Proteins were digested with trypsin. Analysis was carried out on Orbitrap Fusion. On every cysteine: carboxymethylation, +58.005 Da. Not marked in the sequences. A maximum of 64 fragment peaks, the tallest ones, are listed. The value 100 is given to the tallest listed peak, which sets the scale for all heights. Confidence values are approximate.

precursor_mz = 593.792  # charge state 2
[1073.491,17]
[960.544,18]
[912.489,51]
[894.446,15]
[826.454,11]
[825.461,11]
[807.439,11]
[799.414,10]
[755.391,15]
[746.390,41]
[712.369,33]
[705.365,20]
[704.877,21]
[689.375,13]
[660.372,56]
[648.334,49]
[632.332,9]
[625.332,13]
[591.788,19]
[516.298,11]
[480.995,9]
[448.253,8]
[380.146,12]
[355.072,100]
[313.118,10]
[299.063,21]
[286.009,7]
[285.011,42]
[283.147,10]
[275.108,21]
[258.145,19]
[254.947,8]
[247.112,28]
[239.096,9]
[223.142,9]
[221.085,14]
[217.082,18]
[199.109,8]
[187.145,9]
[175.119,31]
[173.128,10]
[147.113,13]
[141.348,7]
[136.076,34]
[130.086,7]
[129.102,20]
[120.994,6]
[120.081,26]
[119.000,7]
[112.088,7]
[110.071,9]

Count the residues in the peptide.
Number of residues: 10.

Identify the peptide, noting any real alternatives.
1. LCSLSSSLYR | very high

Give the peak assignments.
175.119 is y1 | 625.332 is y5 | 712.369 is y6 | 825.461 is y7 | 912.489 is y8 | 1073.491 is y9 | 275.108 is b2 | 807.439 is y7-H2O | 247.112 is a2 | 112.088 is imm. R-NH3 | 136.076 is imm. Y

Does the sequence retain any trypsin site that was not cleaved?
No missed cleavages.

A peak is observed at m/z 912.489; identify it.
The signal at m/z 912.489 is annotated y8: the last 8 residues (SLSSSLYR), charge 1+.

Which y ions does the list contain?
y1, y5, y6, y7, y8 and y9.